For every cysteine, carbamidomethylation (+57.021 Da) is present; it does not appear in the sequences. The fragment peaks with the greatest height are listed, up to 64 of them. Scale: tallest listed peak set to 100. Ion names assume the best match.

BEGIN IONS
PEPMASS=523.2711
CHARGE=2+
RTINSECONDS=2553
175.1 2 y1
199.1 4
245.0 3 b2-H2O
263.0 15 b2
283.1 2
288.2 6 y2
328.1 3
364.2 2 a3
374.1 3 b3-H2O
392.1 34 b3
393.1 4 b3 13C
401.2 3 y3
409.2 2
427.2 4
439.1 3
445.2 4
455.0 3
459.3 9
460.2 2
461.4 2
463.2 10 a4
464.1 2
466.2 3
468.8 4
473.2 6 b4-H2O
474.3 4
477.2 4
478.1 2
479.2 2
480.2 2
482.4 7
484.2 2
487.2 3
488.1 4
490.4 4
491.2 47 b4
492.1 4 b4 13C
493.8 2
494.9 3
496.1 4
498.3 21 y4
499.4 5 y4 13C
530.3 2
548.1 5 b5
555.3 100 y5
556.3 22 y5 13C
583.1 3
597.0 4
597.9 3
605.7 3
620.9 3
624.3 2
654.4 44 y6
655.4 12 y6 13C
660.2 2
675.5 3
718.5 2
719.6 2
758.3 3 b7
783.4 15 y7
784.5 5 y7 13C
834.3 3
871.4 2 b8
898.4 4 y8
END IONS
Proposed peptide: M[+15.9949]DEVGPILR
Certainty: 85%
Close rivals: M[+15.9949]DEVGPLLR, 15%
I/L variants: identical fragment masses.
Theoretical neutral mass: 1044.5274 Da
Mass error: +0.3 ppm
Share of listed intensity explained: 75%
Backbone bonds with an ion: 8 of 8
Stretches of unproven order: none

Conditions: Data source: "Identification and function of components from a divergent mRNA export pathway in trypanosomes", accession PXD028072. organism=Trypanosoma cruzi Dm28c. Recorded for this sample: strain: Dm28c; genotype: wild type. The proteins underwent trypsin digestion. The instrument used was LTQ Orbitrap XL ETD. Fragment tolerance: 0.5 m/z.